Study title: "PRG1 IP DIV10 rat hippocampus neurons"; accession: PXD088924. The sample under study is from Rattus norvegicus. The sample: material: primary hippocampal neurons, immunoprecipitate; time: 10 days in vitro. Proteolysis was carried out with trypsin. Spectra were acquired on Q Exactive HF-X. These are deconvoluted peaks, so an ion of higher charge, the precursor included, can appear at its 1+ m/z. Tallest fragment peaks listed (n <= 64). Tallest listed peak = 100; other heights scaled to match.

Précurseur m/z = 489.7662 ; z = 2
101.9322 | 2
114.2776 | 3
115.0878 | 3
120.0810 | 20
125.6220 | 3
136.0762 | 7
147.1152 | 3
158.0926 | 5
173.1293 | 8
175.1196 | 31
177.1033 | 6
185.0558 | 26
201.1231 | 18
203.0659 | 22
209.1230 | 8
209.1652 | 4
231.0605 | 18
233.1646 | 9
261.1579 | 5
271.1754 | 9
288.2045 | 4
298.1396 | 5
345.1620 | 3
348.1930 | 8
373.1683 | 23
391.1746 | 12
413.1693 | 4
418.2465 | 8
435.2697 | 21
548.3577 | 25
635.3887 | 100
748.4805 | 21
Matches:
1. DDISIFLR (prob. 0.99)
Modified residues: none
Chemical formula: C44H71N11O14
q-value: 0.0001
From protein: Ataxin-10 (Atxn10, Q9ER24)
Precursor neutral mass: 977.518 Da
Residues whose order the peaks leave open: none
Fragment annotation: {"175.1196": "y1", "288.2045": "y2", "435.2697": "y3", "548.3577": "y4", "635.3887": "y5", "748.4805": "y6", "231.0605": "b2", "158.0926": "y1-NH3", "271.1754": "y2-NH3", "418.2465": "y3-NH3", "413.1693": "b4-H2O", "203.0659": "a2", "173.1293": "int IS-CO", "201.1231": "int IS", "348.1930": "int SIF", "120.0810": "Imm-F"}